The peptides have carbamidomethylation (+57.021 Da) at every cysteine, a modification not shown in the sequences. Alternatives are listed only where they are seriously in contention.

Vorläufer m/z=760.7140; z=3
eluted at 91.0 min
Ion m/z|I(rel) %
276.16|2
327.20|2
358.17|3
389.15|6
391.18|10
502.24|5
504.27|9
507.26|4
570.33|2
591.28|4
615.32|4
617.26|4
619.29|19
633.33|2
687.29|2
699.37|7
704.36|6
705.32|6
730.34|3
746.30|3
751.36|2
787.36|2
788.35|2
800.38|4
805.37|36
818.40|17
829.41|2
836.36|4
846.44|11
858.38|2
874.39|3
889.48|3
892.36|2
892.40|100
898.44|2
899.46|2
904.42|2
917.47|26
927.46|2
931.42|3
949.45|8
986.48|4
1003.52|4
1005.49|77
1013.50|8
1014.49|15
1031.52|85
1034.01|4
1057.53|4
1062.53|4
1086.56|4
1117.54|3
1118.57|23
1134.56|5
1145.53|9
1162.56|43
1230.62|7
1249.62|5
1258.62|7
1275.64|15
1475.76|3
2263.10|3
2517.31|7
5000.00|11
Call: NVLKDEFANMLISWDIDEK
Confidence in the match: 99%
Monoisotopic mass: 2279.1144 Da | Precursor mass error: +2.5 ppm | Matched intensity: 80% | Cleavages seen: 15 of 18 | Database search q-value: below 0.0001 | Observed mass: 2279.120 Da | Order not fixed by the main ion series: N1-V2, K4-D5, E18-K19
Peaks accounted for: 276.16 is y2; 327.20 is b3; 389.15 is int. SWD; 391.18 is y3; 504.27 is y4; 507.26 is b9-H2O++; 570.33 is b5; 619.29 is y5; 699.37 is b6; 787.36 is y6-H2O; 788.35 is y6-NH3; 805.37 is y6; 829.41 is b7-NH3; 846.44 is b7; 874.39 is y7-H2O; 889.48 is a8; 892.40 is y7; 899.46 is b8-H2O; 904.42 is y15-H2O++; 917.47 is b8; 1003.52 is a9; 1005.49 is y8; 1013.50 is b9-H2O; 1014.49 is b9-NH3; 1031.52 is b9; 1034.01 is y17++; 1118.57 is y9; 1134.56 is a10; 1145.53 is b10-NH3; 1162.56 is b10; 1249.62 is y10; 1258.62 is b11-NH3; 1275.64 is b11; 1475.76 is b13

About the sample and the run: The biological source of the sample is Adineta vaga. Recorded for this sample: material: whole animal soluble protein extract. The peptides result from digestion with trypsin. Data were collected on timsTOF Pro.